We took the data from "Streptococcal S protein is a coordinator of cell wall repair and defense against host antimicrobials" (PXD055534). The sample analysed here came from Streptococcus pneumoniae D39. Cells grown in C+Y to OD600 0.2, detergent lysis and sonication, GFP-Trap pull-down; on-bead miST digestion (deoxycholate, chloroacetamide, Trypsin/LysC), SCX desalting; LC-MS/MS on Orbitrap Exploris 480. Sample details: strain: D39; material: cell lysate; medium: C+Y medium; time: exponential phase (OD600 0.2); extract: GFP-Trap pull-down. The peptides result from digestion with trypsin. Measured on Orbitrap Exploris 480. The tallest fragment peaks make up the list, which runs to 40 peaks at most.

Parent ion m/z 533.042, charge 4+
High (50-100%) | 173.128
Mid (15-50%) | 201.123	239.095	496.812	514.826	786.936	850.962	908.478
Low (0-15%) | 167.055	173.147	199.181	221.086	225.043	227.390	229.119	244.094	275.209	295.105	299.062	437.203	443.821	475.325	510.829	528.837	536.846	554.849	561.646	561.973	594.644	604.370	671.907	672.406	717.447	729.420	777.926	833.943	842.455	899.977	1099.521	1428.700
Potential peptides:
1. SLIDQDDNLRLEIESIKK [0.99]
Modifications: none | Elemental formula: C91H157N25O33 | Calculated monoisotopic mass: 2128.1376 Da | Cleavages seen: 10 of 17 | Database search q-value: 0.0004 | Protein's organism: Streptococcus pneumoniae | Measured neutral mass: 2128.139 Da
What each peak is:
a2: 173.13
y15²⁺: 908.48
b2: 201.12
y13²⁺: 786.94
y14²⁺: 850.96
y14-NH3²⁺: 842.46
y2: 275.21
y12²⁺: 729.42
y4: 475.33
int(DQ): 244.09
int(ID): 229.12
y5: 604.37
y6: 717.45
y11²⁺+i: 672.41
y13-H2O²⁺: 777.93
y11²⁺: 671.91